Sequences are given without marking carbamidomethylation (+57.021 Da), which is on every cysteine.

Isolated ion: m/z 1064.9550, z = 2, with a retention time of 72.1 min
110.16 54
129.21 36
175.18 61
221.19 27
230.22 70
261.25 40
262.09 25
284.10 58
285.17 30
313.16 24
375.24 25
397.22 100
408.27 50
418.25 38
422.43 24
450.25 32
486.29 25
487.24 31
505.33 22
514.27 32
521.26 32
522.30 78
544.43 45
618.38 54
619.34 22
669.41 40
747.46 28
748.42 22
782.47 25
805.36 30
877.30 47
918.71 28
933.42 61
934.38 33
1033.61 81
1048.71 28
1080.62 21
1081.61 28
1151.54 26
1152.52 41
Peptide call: TQM(ox)HADYDAFWESLGGER
Estimated confidence: almost certain, 99%
Not ruled out: none found
Formula: C92H129N25O32S
Calculated mass: 2127.8956 Da
Intensity explained: 33%
Cleavages seen: 9 of 17
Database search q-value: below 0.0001
Peak assignments: y1 175.18 | y4 418.25 | y6 618.38 | y7 747.46 | y8 933.42 | y9 1080.62 | y10 1151.54 | b2 230.22 | b4 514.27 | a4 486.29 | H immonium 110.16 | y6+i 619.34 | y8+i 934.38

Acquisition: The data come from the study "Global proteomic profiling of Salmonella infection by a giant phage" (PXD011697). The proteins were cleaved with trypsin. Instrument for these spectra: Orbitrap Fusion Lumos. Fragment masses are of low resolution, good to about 0.5 m/z.